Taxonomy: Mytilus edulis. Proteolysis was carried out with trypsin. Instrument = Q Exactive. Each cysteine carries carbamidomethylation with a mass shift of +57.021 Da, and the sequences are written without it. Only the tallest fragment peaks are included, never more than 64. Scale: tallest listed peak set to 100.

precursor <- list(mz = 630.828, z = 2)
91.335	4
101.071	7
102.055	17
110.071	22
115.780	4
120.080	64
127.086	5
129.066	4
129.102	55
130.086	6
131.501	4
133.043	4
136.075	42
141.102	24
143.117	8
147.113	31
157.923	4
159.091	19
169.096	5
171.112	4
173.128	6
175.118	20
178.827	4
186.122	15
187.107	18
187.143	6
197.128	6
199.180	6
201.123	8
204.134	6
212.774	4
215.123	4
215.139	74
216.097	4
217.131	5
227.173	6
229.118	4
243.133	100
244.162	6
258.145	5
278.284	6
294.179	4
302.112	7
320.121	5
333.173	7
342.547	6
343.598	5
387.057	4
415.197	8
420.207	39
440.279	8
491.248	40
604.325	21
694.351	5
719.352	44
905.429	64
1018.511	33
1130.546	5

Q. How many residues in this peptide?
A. Length: 11 residues.

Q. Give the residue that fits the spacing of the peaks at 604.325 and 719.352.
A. Gap of 115.027 observed, consistent with residue mass 115.027 for aspartate (D).

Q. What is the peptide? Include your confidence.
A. LEIWDIASGEK
Probability correct: 99%
Next best: n/a

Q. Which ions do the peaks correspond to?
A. 102.06 Imm-E | 129.10 y1-H2O | 130.09 y1-NH3 | 147.11 y1 | 159.09 Imm-W | 201.12 DI-CO internal | 215.14 a2 | 216.10 ASG internal | 229.12 DI internal | 243.13 b2 | 258.15 y2-H2O | 302.11 WD internal | 333.17 y3 | 415.20 IWD internal | 420.21 y4 | 491.25 y5 | 604.33 y6 | 719.35 y7 | 905.43 y8 | 1018.51 y9

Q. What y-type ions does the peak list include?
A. y1, y3, y4, y5, y6, y7, y8 and y9.